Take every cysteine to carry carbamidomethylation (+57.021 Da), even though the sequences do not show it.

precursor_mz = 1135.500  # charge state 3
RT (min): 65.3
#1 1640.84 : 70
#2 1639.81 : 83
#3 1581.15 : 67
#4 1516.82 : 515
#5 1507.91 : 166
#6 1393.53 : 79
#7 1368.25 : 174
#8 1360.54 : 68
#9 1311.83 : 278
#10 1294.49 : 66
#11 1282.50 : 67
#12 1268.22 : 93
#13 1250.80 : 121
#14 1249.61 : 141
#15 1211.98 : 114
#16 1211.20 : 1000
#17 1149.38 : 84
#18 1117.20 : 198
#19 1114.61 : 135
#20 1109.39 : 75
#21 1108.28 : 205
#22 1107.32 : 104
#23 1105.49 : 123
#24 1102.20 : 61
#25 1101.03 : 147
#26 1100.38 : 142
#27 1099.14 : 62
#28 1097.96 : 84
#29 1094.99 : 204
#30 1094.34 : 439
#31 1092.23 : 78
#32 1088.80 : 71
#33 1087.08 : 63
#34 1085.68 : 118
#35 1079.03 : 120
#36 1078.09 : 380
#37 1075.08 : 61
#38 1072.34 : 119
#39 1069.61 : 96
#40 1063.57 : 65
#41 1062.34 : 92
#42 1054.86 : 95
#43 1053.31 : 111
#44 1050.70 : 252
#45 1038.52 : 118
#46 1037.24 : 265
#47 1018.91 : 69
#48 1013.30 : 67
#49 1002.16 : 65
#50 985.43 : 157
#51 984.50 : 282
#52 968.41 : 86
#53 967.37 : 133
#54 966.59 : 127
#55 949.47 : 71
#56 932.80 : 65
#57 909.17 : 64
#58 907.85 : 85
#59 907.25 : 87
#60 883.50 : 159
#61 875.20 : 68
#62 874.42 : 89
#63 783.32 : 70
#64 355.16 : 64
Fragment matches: y8 at 874.42 | y10 at 1149.38 | y12 at 1393.53 | y15²⁺ at 883.50 | y16²⁺ at 932.80 | y18²⁺ at 1018.91 | y19²⁺ at 1062.34 | y20²⁺ at 1097.96 | y22²⁺ at 1211.20 | y23²⁺ at 1268.22 | y24²⁺ at 1311.83 | y25²⁺ at 1368.25 | b8 at 783.32 | b10 at 984.50 | b17 at 1639.81 | b29²⁺ at 1516.82 | b30²⁺ at 1581.15 | y3-H2O at 355.16 | b10-H2O at 966.59 | b10-NH3 at 967.37 | b29-H2O²⁺ at 1507.91 | b10 M+1 at 985.43 | b17 M+1 at 1640.84
Candidates, best first:
#1 APDLSSVISNPEASTAVQEDDEDCDETGVEPK [90%]
Mods: only the fixed ones
Elemental formula: C138H218N36O62S
Bonds covered: 14 of 31
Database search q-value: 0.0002
Neutral mass: 3403.478 Da

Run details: Protease: trypsin. Fragmentation was carried out by CID. Low-resolution MS/MS; allow 0.5 m/z on fragment masses.